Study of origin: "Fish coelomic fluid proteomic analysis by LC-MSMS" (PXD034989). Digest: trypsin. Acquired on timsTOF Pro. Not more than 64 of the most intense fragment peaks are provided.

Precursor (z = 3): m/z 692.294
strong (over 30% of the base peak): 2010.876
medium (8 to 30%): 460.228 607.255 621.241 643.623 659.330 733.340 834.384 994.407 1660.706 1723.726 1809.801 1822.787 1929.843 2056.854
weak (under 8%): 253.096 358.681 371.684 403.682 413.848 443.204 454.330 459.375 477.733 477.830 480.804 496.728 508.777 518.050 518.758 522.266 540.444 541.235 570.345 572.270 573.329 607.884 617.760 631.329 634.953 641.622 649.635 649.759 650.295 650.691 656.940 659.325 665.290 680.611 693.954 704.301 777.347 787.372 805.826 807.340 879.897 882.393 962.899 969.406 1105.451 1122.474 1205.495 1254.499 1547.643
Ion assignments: 460.228: y4, 733.340: y6, 834.384: y7, 994.407: y8, 1122.474: y9, 805.826: y13++, 1723.726: y14, 1822.787: y15, 969.406: y16++, 253.096: b2, 522.266: b5, 659.325: b6, 403.682: b7++, 541.235: b9++, 621.241: b10++, 443.204: y4-NH3, 1105.451: y9-NH3, 631.329: a6
Rank 1: HDVLGHM(+15.99)M(+15.99)QC(+57.02)TC(+57.02)LGNNR
Est. probability: 99%
PTMs: oxidation on M7, oxidation on M8, carbamidomethylation on C10 and carbamidomethylation on C12
Formula: C80H131N29O28S4
Calculated monoisotopic mass: 2073.8601 Da
Bonds covered: 12 of 16
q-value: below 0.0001
Order not shown by the fragments: C12-L13, G14-R17